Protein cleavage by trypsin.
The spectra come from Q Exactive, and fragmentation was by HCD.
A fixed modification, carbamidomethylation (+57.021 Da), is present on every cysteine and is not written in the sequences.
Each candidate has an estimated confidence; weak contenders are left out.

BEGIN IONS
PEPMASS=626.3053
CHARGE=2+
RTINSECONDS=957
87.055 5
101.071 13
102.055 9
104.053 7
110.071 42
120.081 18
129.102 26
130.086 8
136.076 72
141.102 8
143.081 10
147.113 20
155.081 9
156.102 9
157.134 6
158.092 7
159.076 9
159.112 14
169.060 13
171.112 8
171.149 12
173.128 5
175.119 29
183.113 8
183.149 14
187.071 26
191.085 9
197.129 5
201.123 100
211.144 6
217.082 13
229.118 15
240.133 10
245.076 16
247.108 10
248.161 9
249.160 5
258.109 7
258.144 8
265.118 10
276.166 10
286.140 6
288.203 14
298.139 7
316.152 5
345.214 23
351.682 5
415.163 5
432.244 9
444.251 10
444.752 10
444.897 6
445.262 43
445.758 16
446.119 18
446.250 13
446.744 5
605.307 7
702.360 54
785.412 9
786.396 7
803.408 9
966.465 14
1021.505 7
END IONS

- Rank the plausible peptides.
  EGVYTPGMELR
Confidence in the match: 0.99

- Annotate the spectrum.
  a1 = 102.055; immonium M = 104.053; immonium Y = 136.076; y1-NH3 = 158.092; a2 = 159.076; b2-H2O = 169.060; y1 = 175.119; b2 = 187.071; a3 = 258.144; b3 = 286.140; y2 = 288.203; y6 2+ = 351.682; internal PGME = 415.163; y5 = 605.307; y6 = 702.360; y7 = 803.408; y8 = 966.465